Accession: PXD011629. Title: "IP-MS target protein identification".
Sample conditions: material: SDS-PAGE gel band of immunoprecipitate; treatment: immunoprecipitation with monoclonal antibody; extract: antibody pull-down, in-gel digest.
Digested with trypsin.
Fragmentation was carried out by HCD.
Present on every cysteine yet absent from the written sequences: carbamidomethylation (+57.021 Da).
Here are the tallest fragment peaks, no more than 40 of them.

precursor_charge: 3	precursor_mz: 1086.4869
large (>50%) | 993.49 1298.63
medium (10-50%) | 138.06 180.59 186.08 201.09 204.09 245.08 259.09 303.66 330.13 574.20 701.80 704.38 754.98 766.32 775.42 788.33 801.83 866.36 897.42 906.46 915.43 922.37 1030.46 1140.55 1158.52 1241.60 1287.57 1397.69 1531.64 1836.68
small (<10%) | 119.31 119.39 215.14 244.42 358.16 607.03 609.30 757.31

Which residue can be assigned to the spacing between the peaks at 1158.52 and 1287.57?
Gap of 129.05 observed, consistent with residue mass 129.04 for glutamate (E).

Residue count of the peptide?
It has 28 residues.

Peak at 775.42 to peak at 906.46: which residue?
Measured gap 131.04 versus residue mass 131.04: a match to methionine (M).

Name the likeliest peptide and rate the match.
1. ELTDRNWDQEDEAEEVGTFSMASEEVLK - 0.99

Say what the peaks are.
{"y6+": 704.38, "y7+ +A": 775.42, "y8+ +M": 906.46, "y9+ +S": 993.49, "y10+ +F": 1140.55, "y11+ +T": 1241.60, "y12+ +G": 1298.63, "y13+ +V": 1397.69, "b7+": 915.43, "b8+ +D": 1030.46, "b9+ +Q": 1158.52, "b10+ +E": 1287.57, "b11++ +D": 701.80, "b12+ +E": 1531.64, "b12++": 766.32, "b13++ +A": 801.83, "b14++ +E": 866.36, "b7-H2O+": 897.42, "b12-H2O++": 757.31, "b15-NH3++": 922.37, "a2+": 215.14, "EA internal": 201.09, "ED internal": 245.08, "EE internal": 259.09, "EAE internal": 330.13, "EEV internal": 358.16}

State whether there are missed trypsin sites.
It contains 1, located after R5.

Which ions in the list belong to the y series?
y6, y7, y8, y9, y10, y11, y12 and y13.